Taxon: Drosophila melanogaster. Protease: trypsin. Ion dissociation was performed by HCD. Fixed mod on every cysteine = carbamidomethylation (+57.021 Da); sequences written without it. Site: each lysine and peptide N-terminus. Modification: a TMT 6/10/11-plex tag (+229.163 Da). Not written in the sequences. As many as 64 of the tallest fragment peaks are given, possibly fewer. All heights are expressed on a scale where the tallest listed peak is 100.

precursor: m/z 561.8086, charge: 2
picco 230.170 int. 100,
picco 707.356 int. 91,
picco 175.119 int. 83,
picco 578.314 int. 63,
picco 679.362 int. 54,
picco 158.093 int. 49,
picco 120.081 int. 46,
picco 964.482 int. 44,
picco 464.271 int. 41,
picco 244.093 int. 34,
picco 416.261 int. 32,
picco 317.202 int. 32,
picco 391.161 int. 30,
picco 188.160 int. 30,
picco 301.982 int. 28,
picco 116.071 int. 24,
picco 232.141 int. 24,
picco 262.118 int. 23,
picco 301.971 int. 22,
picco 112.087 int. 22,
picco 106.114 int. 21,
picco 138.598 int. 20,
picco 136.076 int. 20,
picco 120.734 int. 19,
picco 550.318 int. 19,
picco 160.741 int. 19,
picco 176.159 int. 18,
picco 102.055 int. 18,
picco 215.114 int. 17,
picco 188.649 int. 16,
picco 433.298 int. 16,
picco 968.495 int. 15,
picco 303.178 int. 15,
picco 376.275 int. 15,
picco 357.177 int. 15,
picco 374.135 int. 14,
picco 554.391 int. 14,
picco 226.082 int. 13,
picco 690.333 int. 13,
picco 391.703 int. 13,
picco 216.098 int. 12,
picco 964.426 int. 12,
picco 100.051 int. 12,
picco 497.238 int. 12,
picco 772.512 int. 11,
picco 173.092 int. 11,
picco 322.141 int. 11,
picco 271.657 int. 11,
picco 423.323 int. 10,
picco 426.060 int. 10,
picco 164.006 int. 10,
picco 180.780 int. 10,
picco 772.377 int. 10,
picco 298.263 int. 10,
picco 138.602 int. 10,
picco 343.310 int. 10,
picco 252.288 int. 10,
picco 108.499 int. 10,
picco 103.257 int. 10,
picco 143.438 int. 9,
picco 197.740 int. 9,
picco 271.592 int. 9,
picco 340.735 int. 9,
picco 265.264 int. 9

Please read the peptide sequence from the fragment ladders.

Precursor m/z 561.8086 at 2+ works out to 1121.603 Da neutral mass.

y series, reading in from the C-terminus, initial value water plus a proton (19.018):
y1 175.119: +156.101 = R
y2 232.141: +57.022 = G
y3 303.178: +71.037 = A
y4 416.261: +113.083 = L/I
Subtract the last y ion from the whole peptide (MH+): 706.35 = an unassigned stretch

b series, N-terminal residue first, counted from a proton (1.007):
b1 317.202: +316.195 = S with the terminal +229.16
b2 464.271: +147.069 = F
b3 578.314: +114.043 = N
b4 707.356: +129.042 = E

Matched peptide: SFNELAGR. Calculated mass: 1121.603 Da. These steps cannot tell L from I.

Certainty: 0.99
Ion assignments:
- immonium E, 102.06
- immonium R-NH3, 112.09
- immonium F, 120.08
- y1-NH3, 158.09
- y1, 175.12
- y2-NH3, 215.11
- cleaved tag, 230.17
- y2, 232.14
- y3, 303.18
- b1, 317.20
- NEL internal, 357.18
- FNE internal, 391.16
- y4, 416.26
- b2, 464.27
- a3, 550.32
- b3, 578.31
- a4, 679.36
- b4-NH3, 690.33
- b4, 707.36